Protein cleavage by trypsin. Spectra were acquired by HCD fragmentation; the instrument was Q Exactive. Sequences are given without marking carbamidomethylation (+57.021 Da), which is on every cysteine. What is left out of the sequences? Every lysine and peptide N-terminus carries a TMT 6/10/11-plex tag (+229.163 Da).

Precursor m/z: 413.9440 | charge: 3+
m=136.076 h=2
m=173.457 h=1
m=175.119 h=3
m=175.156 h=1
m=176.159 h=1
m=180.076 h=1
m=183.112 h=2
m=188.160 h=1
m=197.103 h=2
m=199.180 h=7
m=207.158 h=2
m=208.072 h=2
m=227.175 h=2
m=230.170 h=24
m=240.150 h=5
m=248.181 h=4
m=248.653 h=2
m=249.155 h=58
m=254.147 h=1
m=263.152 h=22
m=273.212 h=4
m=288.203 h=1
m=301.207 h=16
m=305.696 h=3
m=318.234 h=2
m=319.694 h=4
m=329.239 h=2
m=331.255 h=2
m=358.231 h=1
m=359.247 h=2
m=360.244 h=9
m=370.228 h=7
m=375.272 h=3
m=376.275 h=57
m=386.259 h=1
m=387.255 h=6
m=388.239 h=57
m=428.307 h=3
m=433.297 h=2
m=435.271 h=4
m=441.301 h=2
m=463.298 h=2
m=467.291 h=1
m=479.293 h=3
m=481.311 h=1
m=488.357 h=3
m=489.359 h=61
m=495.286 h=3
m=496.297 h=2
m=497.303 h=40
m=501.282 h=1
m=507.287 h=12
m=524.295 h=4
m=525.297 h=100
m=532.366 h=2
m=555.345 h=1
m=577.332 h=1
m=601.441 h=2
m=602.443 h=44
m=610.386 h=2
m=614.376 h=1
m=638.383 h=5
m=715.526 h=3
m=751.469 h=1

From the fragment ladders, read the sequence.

From precursor m/z 413.9440 and charge 3+, the neutral mass comes to 1238.810 Da.

y series, read from the C-terminus, beginning at water plus a proton (19.018):
y1 376.275: +357.257 = K(+229.16)
y2 489.359: +113.084 = L/I
y3 602.443: +113.084 = L/I
y4 715.526: +113.083 = L/I
Final y -> MH+: 524.29 = unidentified residues

b series, read from the N-terminus, starting from a proton (1.007):
b1 301.207: +300.200 = A with the terminal +229.16
b2 388.239: +87.032 = S
b3 525.297: +137.058 = H
b4 638.383: +113.086 = L/I
b5 751.469: +113.086 = L/I
Beyond the last b ion, up to the whole peptide (MH+, less water): 470.34 = a gap, perhaps K(+229.16) + L/I

The match is ASHILIK (calculated mass 1238.812 Da). Note that the steps do not separate L from I.

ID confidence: 0.99
Interpreted peaks:
376.275: y1 +K
489.359: y2 +I
602.443: y3 +L
715.526: y4 +I
301.207: b1 +A
388.239: b2 +S
525.297: b3 +H
263.152: b3^2+
638.383: b4 +I
319.694: b4^2+
751.469: b5 +L
359.247: y1-17
370.228: b2-18
507.287: b3-18
254.147: b3-18^2+
273.212: a1
360.244: a2
497.303: a3
610.386: a4
199.180: int IL-28
227.175: int IL
230.170: intact tag